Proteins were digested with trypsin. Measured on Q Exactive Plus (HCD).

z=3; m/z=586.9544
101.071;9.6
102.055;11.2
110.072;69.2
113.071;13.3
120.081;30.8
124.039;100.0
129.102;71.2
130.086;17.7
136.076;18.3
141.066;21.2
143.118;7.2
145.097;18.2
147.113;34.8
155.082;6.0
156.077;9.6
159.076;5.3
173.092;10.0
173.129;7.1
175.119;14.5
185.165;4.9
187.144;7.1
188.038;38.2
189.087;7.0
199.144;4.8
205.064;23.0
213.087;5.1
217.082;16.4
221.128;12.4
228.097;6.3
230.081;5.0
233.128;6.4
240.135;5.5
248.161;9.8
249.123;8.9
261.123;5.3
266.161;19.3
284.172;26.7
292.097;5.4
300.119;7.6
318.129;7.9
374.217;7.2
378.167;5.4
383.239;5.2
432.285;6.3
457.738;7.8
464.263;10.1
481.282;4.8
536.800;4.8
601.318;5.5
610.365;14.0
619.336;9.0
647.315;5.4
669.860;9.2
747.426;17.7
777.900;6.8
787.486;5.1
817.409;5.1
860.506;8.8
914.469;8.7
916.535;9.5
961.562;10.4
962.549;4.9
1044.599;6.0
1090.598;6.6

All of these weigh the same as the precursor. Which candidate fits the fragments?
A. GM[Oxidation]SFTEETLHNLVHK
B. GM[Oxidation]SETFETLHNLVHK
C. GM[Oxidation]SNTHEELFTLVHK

Answer: B
How many b and y ions does each candidate match? 13 for A, 15 for B and 6 for C.

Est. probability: 99%
Labelled peaks: 147.113 -> y1 | 284.172 -> y2 | 383.239 -> y3 | 610.365 -> y5 | 747.426 -> y6 | 374.217 -> y6(2+) | 860.506 -> y7 | 961.562 -> y8 | 481.282 -> y8(2+) | 1090.598 -> y9 | 619.336 -> y10(2+) | 669.860 -> y11(2+) | 777.900 -> y13(2+) | 205.064 -> b2 | 292.097 -> b3 | 129.102 -> y1-18 | 130.086 -> y1-17 | 266.161 -> y2-18 | 536.800 -> y9-18(2+) | 141.066 -> b2-64 | 228.097 -> b3-64 | 300.119 -> internal-SET-18 | 318.129 -> internal-SET | 378.167 -> internal-ETF | 464.263 -> internal-HNLV | 102.055 -> immonium E | 110.072 -> immonium H | 120.081 -> immonium F